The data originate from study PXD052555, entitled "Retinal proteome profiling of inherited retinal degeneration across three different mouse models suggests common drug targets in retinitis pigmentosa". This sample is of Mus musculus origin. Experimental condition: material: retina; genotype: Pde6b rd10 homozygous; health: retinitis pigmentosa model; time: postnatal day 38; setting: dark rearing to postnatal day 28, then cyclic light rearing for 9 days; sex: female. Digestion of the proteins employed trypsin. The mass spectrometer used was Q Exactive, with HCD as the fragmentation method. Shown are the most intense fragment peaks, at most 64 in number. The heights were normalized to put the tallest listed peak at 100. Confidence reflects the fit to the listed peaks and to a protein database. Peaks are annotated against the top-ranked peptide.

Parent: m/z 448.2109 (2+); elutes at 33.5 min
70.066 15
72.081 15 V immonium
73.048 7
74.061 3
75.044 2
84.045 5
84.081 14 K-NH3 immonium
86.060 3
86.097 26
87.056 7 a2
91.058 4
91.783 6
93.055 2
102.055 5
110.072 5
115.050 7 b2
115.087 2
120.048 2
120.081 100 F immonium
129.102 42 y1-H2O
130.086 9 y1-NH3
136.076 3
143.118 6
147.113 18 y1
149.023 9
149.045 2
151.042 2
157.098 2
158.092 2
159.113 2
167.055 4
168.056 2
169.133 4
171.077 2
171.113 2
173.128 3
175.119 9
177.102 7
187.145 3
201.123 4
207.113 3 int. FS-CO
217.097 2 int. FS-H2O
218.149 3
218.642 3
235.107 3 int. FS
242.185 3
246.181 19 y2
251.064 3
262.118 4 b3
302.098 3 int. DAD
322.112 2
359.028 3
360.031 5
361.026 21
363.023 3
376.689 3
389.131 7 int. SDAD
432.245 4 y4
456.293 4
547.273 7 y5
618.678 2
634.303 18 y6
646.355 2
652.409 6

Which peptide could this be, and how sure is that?
GGFSDADVK
Confidence in the match: 0.99